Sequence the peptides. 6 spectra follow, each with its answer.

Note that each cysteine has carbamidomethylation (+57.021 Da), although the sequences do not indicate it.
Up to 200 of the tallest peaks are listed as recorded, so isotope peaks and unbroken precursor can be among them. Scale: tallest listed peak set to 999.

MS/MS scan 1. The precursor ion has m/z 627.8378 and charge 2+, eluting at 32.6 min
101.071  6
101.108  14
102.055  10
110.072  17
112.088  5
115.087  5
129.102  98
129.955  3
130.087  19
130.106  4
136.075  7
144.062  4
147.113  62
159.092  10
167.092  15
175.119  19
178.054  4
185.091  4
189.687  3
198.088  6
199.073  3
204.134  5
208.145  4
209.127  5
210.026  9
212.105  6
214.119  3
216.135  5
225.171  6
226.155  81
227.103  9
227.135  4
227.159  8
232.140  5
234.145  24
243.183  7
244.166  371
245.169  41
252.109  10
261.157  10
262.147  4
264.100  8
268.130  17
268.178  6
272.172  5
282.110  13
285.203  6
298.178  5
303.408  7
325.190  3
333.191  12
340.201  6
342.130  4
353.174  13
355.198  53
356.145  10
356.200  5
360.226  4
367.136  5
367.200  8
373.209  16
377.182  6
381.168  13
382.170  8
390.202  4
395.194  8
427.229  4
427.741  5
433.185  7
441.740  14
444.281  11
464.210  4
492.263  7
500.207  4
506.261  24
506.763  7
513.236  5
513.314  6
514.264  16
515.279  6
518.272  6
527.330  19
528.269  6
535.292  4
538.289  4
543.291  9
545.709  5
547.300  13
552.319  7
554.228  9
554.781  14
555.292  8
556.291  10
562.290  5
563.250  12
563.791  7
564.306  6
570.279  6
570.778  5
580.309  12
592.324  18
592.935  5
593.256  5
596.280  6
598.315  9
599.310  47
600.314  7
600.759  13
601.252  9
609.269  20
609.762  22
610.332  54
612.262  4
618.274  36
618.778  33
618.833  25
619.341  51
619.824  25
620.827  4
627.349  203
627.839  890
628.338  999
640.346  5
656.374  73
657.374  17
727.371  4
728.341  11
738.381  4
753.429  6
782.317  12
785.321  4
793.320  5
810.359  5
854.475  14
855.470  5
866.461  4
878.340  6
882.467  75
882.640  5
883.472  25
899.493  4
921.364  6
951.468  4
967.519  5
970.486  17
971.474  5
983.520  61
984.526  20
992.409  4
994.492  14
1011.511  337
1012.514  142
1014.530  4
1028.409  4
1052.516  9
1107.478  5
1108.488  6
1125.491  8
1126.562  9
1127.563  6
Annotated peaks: 628.34 = precursor(2+)+i; 627.84 = precursor(2+); 244.17 = y(2); 1011.51 = b(8); 1012.51 = b(8)+i; 129.10 = y(1)-18; 226.16 = y(2)-18; 882.47 = b(7); 656.37 = b(5); 147.11 = y(1); 983.52 = a(8); 355.20 = y(3)-18; 599.31 = y(5); 245.17 = y(2)+i; 883.47 = b(7)+i; 618.83 = precursor-18(2+); 506.26 = b(8)(2+); 984.53 = a(8)+i; 130.09 = y(1)-17; 527.33 = b(4); 970.49 = y(8); 657.37 = b(5)+i; 373.21 = y(3); 554.78 = b(9)(2+); 854.48 = a(7); 101.11 = a(1); 994.49 = b(8)-17; 441.74 = b(7)(2+); 728.34 = y(6); 102.06 = Imm-E; 356.15 = int EEP; 227.10 = int EP; 1126.56 = y(9); 227.16 = y(2)-18+i; 506.76 = b(8)(2+)+i; 563.79 = y(9)(2+); 600.31 = y(5)+i; 268.18 = b(2)-17; 285.20 = b(2); 753.43 = b(6); 1127.56 = y(9)+i; 356.20 = y(3)-18+i; 112.09 = Imm-R-17; 130.11 = y(1)-18+i; 227.14 = y(2)-17
First choice: KRLEEPEEPK (very strong)
Theoretical neutral mass: 1253.6616 Da
Bonds covered: 8 of 9
Taxon: Homo sapiens
Residues the ladder does not order: L3-E4

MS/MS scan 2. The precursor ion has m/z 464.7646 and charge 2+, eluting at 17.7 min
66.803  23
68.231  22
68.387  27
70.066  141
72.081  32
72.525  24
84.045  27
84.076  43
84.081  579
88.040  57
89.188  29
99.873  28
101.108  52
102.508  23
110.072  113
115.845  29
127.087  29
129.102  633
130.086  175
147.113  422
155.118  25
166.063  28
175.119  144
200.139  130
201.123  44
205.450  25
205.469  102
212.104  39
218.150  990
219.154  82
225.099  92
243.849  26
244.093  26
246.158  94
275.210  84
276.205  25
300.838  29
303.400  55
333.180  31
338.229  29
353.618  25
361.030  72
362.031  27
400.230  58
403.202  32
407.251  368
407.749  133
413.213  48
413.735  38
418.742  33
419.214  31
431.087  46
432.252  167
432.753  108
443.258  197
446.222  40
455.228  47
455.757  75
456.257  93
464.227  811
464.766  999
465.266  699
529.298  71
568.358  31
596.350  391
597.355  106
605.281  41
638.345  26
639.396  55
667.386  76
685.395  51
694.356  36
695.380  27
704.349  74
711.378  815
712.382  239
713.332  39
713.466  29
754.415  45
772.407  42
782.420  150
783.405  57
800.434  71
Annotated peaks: 464.77 = precursor(2+); 218.15 = y(2); 711.38 = b(6); 465.27 = precursor(2+)+i; 129.10 = y(1)-18; 84.08 = Imm-K-17; 147.11 = y(1); 596.35 = b(5); 407.25 = y(7)(2+); 712.38 = b(6)+i; 130.09 = y(1)-17; 782.42 = b(7); 70.07 = Imm-P; 407.75 = y(7)(2+)+i; 200.14 = y(2)-18; 597.36 = b(5)+i; 456.26 = precursor-17(2+); 219.15 = y(2)+i; 667.39 = y(6)-18; 455.76 = precursor-18(2+); 529.30 = y(5); 400.23 = b(3); 88.04 = a(1); 101.11 = Imm-K; 685.40 = y(6); 201.12 = y(2)-17; 694.36 = b(6)-17; 72.08 = Imm-V; 568.36 = a(5); 333.18 = y(3)
First choice: DKRPVDAK (very strong)
Theoretical neutral mass: 927.5138 Da
Bonds covered: 6 of 7
Taxon: Homo sapiens
Residues the ladder does not order: P4-V5

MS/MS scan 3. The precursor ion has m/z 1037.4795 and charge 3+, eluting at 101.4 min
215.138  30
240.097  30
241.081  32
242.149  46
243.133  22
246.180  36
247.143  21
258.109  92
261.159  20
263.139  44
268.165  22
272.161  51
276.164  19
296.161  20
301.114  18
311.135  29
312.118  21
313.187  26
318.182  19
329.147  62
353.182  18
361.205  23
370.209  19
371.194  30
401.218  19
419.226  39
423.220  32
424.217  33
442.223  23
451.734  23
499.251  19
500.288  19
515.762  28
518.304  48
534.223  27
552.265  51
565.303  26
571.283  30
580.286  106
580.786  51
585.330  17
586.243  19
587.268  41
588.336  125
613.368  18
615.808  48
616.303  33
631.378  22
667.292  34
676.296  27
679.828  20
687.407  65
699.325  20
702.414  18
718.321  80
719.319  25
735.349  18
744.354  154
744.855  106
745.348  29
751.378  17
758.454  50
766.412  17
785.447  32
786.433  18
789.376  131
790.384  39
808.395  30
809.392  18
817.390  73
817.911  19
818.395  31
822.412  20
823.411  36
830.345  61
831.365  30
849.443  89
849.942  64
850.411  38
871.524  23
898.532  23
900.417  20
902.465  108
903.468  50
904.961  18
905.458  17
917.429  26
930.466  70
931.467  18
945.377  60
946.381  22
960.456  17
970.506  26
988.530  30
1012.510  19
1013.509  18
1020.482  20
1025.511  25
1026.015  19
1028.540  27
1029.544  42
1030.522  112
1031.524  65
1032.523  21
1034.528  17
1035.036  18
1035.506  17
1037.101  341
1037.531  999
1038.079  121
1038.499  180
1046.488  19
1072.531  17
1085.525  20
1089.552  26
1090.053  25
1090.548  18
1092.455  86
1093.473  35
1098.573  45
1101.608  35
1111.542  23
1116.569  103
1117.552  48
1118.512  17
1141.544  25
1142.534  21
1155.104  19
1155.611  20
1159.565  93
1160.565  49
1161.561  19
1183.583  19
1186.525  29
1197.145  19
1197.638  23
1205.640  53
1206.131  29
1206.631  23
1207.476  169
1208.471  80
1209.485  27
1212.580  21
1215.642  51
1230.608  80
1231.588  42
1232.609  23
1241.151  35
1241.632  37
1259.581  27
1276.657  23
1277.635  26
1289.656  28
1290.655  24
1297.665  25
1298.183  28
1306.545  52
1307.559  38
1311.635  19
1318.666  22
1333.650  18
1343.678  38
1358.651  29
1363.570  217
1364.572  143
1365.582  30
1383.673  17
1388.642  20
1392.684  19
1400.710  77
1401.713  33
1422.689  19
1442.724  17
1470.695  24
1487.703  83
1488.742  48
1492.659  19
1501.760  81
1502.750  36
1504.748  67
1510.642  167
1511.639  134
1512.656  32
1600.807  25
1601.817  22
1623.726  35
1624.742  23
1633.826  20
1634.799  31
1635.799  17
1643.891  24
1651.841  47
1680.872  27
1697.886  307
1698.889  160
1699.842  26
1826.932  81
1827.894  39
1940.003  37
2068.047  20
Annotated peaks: 1363.57 = y(11); 1207.48 = y(9); 1510.64 = y(12); 1364.57 = y(11)+i; 1511.64 = y(12)+i; 789.38 = b(8); 1030.52 = b(10); 902.47 = b(9); 1159.57 = b(11); 258.11 = int DAA; 1092.46 = y(8); 1487.70 = b(14); 1230.61 = b(12); 1208.47 = y(9)+i; 1031.52 = b(10)+i; 329.15 = int QEA; 830.35 = y(6); 945.38 = y(7); 1306.55 = y(10); 552.27 = y(4); 903.47 = b(9)+i; 1160.57 = b(11)+i; 790.38 = b(8)+i; 1307.56 = y(10)+i; 1623.73 = y(13); 667.29 = y(5); 423.22 = y(3); 371.19 = int LQE; 1365.58 = y(11)+2i; 311.14 = int QEA-18; 1358.65 = b(13); 534.22 = int PGYTD; 313.19 = int ALQ; 1600.81 = b(15); 1141.54 = b(11)-18; 1470.70 = b(14)-17; 1624.74 = y(13)+i; 946.38 = y(7)+i; 1601.82 = b(15)+i; 268.17 = b(3); 1212.58 = b(12)-18; 1032.52 = b(10)+2i; 318.18 = int IFG; 1161.56 = b(11)+2i; 1012.51 = b(10)-18; 353.18 = int LQE-18; 1013.51 = b(10)-18+i
First choice: LPGYTDAALQEAQEIFGVDFDYDEFEK (strong)
Theoretical neutral mass: 3109.4080 Da
Bonds covered: 18 of 26
Taxon: Homo sapiens
Residues the ladder does not order: L1-G3, Y4-A8, F25-K27

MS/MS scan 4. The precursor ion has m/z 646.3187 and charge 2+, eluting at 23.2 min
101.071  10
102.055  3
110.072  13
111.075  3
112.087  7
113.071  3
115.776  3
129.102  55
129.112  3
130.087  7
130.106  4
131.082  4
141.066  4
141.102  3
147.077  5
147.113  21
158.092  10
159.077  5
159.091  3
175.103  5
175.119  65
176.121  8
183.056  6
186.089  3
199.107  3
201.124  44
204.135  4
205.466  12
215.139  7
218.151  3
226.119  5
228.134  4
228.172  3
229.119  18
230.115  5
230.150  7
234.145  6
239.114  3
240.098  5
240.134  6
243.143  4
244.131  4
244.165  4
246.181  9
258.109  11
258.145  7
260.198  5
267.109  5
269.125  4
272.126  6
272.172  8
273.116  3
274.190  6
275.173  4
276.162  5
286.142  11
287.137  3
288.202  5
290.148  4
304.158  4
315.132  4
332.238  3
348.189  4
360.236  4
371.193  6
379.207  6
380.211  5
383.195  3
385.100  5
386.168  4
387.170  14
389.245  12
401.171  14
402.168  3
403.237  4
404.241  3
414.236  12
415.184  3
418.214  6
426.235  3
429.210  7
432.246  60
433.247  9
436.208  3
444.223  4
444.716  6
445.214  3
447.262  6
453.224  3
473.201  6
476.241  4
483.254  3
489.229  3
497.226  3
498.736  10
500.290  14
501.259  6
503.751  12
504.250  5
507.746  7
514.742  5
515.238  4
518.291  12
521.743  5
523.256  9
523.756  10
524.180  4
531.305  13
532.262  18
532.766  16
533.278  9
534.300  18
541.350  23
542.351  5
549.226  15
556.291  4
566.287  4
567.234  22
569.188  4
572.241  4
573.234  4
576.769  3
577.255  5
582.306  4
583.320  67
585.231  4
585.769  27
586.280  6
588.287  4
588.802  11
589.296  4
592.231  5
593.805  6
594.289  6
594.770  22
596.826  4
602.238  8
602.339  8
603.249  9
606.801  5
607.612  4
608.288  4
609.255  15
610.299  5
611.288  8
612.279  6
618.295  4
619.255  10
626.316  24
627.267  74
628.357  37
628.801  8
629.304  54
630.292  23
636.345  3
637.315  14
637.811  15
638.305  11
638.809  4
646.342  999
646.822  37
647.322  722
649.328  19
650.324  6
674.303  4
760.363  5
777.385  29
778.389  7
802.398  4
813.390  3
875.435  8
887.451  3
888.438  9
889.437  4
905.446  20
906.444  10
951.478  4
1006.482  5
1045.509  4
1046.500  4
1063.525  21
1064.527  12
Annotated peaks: 175.12 = y(1); 201.12 = a(2); 777.39 = y(7); 1063.53 = y(10); 905.45 = y(8); 649.33 = y(6); 532.26 = y(10)(2+); 534.30 = y(5); 229.12 = b(2); 532.77 = y(10)(2+)+i; 637.81 = precursor-17(2+); 637.32 = precursor-18(2+); 503.75 = y(9)(2+); 1064.53 = y(10)+i; 286.14 = b(3); 588.80 = y(11)(2+); 158.09 = y(1)-17; 523.76 = y(10)-18(2+)+i; 101.07 = Imm-Q; 906.44 = y(8)+i; 523.26 = y(10)-18(2+); 176.12 = y(1)+i; 778.39 = y(7)+i; 112.09 = Imm-R-17; 258.15 = a(3); 447.26 = y(4); 444.72 = y(8)-17(2+); 473.20 = int TQQD; 504.25 = y(9)(2+)+i; 760.36 = y(7)-17; 1006.48 = y(9); 1045.51 = y(10)-18; 269.13 = int GTQ-18; 1046.50 = y(10)-17; 444.22 = y(8)-18(2+); 360.24 = y(3); 445.21 = y(8)-17(2+)+i; 129.11 = Imm-R; 453.22 = y(8)(2+); 287.14 = int GTQ
First choice: DLGTQQDSSGKR (very strong)
Theoretical neutral mass: 1290.6164 Da
Bonds covered: 10 of 11
Taxon: Homo sapiens
Residues the ladder does not order: G10-K11

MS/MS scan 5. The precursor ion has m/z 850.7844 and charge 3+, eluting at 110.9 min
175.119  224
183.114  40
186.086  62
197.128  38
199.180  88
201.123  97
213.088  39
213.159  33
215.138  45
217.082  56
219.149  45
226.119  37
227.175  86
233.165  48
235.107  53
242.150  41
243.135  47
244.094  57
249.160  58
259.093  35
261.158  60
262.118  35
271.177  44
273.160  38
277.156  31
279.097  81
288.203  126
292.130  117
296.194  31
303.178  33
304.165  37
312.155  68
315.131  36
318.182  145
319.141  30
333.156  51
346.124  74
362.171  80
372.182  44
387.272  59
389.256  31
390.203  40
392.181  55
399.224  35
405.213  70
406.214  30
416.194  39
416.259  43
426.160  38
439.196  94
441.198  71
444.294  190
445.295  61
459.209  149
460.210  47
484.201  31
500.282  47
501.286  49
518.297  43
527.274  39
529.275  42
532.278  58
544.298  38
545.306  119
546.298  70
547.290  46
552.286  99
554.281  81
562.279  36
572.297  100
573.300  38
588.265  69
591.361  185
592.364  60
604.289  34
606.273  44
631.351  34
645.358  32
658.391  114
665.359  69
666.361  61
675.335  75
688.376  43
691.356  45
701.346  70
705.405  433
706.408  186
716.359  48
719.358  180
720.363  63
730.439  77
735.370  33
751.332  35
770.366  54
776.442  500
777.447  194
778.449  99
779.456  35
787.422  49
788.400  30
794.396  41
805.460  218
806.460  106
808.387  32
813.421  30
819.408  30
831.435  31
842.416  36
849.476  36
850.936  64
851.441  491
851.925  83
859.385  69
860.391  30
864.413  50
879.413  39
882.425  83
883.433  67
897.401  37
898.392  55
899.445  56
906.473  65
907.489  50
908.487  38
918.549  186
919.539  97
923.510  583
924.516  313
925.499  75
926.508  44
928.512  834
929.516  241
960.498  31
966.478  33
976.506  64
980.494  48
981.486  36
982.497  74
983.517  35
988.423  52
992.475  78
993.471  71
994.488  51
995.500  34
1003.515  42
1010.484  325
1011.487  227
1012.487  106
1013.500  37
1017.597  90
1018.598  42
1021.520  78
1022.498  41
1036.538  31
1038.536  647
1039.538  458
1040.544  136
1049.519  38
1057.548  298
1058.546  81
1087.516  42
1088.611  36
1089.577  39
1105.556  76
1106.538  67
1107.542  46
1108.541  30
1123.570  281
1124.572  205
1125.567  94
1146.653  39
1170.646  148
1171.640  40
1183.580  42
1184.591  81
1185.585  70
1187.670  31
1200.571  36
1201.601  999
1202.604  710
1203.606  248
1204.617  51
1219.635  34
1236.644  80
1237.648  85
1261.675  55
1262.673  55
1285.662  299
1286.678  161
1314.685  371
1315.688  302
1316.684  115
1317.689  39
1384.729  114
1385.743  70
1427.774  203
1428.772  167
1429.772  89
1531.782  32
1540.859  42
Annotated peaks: 1201.60 = y(10); 1202.60 = y(10)+i; 1038.54 = y(9); 923.51 = y(8); 776.44 = y(7); 1039.54 = y(9)+i; 705.41 = y(6); 1314.69 = y(11); 1010.48 = b(8); 924.52 = y(8)+i; 1315.69 = y(11)+i; 1123.57 = b(9); 1203.61 = y(10)+2i; 1011.49 = b(8)+i; 175.12 = y(1); 1124.57 = b(9)+i; 1427.77 = y(12); 777.45 = y(7)+i; 444.29 = y(4); 706.41 = y(6)+i; 591.36 = y(5); 719.36 = b(6); 1428.77 = y(12)+i; 459.21 = b(4); 1040.54 = y(9)+2i; 288.20 = y(2); 292.13 = int YQ; 1316.68 = y(11)+2i; 1012.49 = b(8)+2i; 572.30 = b(5); 778.45 = y(7)+2i; 552.29 = int LFYQ; 201.12 = b(2); 439.20 = int FYQ; 1125.57 = b(9)+2i; 1429.77 = y(12)+2i; 199.18 = int IL-28; 227.18 = int IL; 1237.65 = b(10)+i; 882.43 = b(7); 554.28 = b(5)-18; 279.10 = int YD; 1236.64 = b(10); 1021.52 = y(9)-17; 992.48 = b(8)-18; 1105.56 = b(9)-18; 346.12 = int SEE; 441.20 = b(4)-18; 993.47 = b(8)-18+i; 405.21 = int YQI; 701.35 = b(6)-18; 312.16 = b(3)-18; 1106.54 = b(9)-17; 883.43 = b(7)+i; 720.36 = b(6)+i; 186.09 = int AN; 445.30 = y(4)+i; 261.16 = int LF; 592.36 = y(5)+i; 387.27 = y(3); 249.16 = int IY-28; 217.08 = int SE; 392.18 = int IYD; 333.16 = int FAN; 1204.62 = y(10)+3i; 907.49 = y(15)-18(2+); 864.41 = b(7)-18; 233.17 = int LF-28; 460.21 = b(4)+i; 243.14 = int EL; 1107.54 = b(9)-17+i; 215.14 = int EL-28; 271.18 = y(2)-17; 518.30 = int YQIL; 688.38 = y(6)-17; 1183.58 = y(10)-18; 1540.86 = y(13); 242.15 = int QI; 390.20 = int ELF; 183.11 = b(2)-18; 1317.69 = y(11)+3i; 544.30 = a(5); 573.30 = b(5)+i; 304.17 = int FGV; 779.46 = y(7)+3i; 262.12 = int NF; 259.09 = int EE; 1219.64 = b(10)-17; 213.16 = int VL; 277.16 = int IY; 1108.54 = b(9)-17+2i; 406.21 = int YQI+i; 319.14 = int NFG
First choice: LSEELFYQILIYDFANFGVLR (very strong)
Theoretical neutral mass: 2549.3206 Da
Bonds covered: 18 of 20
Taxon: Homo sapiens
Residues the ladder does not order: L1-S2

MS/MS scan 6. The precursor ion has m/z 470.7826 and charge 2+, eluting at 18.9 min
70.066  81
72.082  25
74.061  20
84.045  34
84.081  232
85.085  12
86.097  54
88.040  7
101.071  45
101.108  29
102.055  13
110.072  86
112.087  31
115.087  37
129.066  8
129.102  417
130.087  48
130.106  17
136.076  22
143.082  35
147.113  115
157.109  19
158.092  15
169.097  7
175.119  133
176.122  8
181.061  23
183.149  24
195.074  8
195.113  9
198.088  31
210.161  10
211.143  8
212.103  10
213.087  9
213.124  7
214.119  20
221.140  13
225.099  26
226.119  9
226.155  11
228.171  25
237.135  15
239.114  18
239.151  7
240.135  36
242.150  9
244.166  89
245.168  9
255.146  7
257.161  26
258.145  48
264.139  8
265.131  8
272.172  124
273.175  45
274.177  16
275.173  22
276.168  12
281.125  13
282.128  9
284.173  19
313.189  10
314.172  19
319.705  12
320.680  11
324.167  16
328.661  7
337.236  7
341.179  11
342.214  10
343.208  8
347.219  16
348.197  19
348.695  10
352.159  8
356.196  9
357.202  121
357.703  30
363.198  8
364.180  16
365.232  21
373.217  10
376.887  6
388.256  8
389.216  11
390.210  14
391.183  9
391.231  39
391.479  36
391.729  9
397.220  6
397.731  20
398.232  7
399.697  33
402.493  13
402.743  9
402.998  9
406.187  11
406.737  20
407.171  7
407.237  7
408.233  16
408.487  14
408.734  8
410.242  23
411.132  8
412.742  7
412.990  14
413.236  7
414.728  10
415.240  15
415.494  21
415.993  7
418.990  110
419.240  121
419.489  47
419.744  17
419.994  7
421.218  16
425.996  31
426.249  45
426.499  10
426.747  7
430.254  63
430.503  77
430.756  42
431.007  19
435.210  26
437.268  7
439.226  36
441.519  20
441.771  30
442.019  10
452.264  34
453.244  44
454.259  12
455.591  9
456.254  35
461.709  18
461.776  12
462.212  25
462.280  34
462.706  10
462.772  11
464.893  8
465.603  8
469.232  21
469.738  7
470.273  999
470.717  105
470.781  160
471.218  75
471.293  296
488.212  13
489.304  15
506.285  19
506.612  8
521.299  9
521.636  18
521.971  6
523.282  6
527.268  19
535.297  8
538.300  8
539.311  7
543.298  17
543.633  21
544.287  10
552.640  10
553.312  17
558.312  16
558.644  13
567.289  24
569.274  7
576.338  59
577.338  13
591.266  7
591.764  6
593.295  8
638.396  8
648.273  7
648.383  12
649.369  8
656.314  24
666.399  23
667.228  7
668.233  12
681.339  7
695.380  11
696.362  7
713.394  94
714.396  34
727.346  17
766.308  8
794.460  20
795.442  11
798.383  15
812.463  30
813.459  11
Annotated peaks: 129.10 = y(1)-18; 471.29 = y(4)-18; 84.08 = Imm-K-17; 470.78 = precursor(2+); 357.20 = y(6)(2+); 147.11 = y(1); 713.39 = y(6); 110.07 = Imm-H; 576.34 = y(5); 86.10 = Imm-L/I; 258.15 = y(2)-17; 130.09 = y(1)-17; 101.07 = Imm-Q; 714.40 = y(6)+i; 452.26 = b(4); 462.28 = precursor-17(2+); 84.05 = Imm-Q-17; 357.70 = y(6)(2+)+i; 812.46 = y(7); 101.11 = a(1); 257.16 = y(2)-18; 72.08 = Imm-V; 228.17 = b(2); 666.40 = b(6); 275.17 = y(2); 365.23 = b(3); 74.06 = Imm-T; 794.46 = b(7); 406.74 = y(7)(2+); 397.73 = b(7)(2+); 348.20 = y(6)-18(2+); 553.31 = b(5); 130.11 = y(1)-18+i; 324.17 = int VHS; 347.22 = b(3)-18; 489.30 = y(4); 577.34 = y(5)+i; 648.38 = b(6)-18; 461.78 = precursor-18(2+); 85.09 = Imm-K-17+i; 695.38 = y(6)-18; 813.46 = y(7)+i; 795.44 = y(7)-17; 389.22 = b(7)-17(2+); 348.70 = y(6)-17(2+); 210.16 = b(2)-18; 649.37 = b(6)-17; 388.26 = y(3); 211.14 = b(2)-17; 535.30 = b(5)-18; 407.24 = y(7)(2+)+i; 398.23 = b(7)(2+)+i; 696.36 = y(6)-17; 337.24 = a(3)
First choice: KVHSTIQK (very strong)
Theoretical neutral mass: 939.5502 Da
Bonds covered: 7 of 7
Taxon: Homo sapiens
Residues the ladder does not order: none

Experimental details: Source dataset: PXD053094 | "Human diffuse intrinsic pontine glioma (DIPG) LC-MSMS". In terms of species, the sample is from Homo sapiens. The study examines how H3.3K27M oncohistones drive CREB5/ID1 expression to sustain stem-like states in diffuse intrinsic pontine glioma cells, and how CREB5 cooperates with BRG1. Flag-tag immunoprecipitation coupled with mass spectrometry was used to identify interaction partners of a Flag-tagged bait, compared with an empty-vector control. Experimental condition: material: anti-Flag immunoprecipitate from whole-cell lysate; extract: Flag affinity pull-down, SDS-PAGE gel bands. Protein digestion was performed with trypsin. Mass spectrometer Q Exactive HF, fragmentation HCD.